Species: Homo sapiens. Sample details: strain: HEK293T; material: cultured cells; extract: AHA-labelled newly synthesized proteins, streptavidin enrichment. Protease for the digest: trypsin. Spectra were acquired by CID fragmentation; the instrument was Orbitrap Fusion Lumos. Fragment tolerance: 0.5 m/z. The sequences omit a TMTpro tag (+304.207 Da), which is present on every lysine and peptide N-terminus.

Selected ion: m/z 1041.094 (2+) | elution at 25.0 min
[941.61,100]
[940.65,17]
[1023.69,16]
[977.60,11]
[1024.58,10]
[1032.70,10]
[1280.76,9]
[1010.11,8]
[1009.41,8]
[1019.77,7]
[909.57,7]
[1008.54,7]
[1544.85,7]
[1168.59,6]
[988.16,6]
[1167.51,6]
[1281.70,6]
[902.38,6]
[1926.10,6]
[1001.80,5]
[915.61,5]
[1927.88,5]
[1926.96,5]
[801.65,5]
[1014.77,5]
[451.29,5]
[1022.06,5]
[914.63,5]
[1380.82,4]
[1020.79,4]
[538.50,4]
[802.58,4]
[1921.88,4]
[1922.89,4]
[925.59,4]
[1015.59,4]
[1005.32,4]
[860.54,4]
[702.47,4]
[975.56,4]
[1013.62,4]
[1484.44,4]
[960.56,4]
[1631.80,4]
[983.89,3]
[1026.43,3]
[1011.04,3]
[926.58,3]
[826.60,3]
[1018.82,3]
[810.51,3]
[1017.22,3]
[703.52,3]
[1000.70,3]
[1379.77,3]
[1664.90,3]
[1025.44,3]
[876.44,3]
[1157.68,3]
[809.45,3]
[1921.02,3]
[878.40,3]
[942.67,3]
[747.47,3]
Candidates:
#1 IANVVINQSANDSK	very likely, 90%
PTMs: only the fixed ones | Monoisotopic mass: 2080.1774 Da | Backbone bonds with an ion: 6 of 13 | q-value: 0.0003 | Protein match: TATA-binding protein-associated factor 172 (BTAF1, O14981)
Marked peaks: [(451.29, "y1"), (538.50, "y2"), (702.47, "b4"), (801.65, "b5"), (914.63, "b6"), (925.59, "y6"), (1000.70, "a7"), (1167.51, "y8"), (1280.76, "y9"), (1281.70, "y9 M+1"), (1379.77, "y10")]